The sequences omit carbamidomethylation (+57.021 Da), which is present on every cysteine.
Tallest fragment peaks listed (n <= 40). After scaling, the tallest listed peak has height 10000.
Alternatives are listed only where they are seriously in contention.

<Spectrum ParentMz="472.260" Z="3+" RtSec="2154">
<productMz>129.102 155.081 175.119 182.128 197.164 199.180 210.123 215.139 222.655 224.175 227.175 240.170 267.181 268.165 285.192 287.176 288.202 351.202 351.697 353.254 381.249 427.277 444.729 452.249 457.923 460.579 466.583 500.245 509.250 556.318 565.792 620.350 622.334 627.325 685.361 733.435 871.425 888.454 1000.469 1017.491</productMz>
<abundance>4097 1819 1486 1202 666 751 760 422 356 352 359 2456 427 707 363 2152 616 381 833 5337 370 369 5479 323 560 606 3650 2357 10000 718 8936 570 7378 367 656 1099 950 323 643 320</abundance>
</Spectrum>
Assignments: y1 175.119, y2 288.202, y3++ 222.655, y4++ 287.176, y5++ 351.697, y7 888.454, y7++ 444.729, y8 1017.491, y8++ 509.250, y9++ 565.792, y10++ 622.334, b2 285.192, y3-NH3 427.277, y4-NH3 556.318, y5-NH3 685.361, y7-NH3 871.425, y8-NH3 1000.469, y8-H2O++ 500.245, b2-H2O 267.181, b2-NH3 268.165, b3-NH3 381.249, precursor-NH3+++ 466.583, int LL-CO 199.180, int LL 227.175
Best hit: (carb)-KLLEGEEERLR - 0.99
Elemental formula: C59H103N19O21
From protein: Prelamin-A/C (LMNA, P02545)
Position in protein: 378-388
Organism: Homo sapiens
Observed mass: 1413.758 Da

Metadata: Taxonomy: Homo sapiens. The sample: clinical group: histologically normal; time: fetal; material: testis; extract: basic reversed-phase peptide fractionation; method: basic reversed-phase fractionation, LTQ Orbitrap Elite; fraction: 11. Cleaved with trypsin. The fragmentation method was HCD.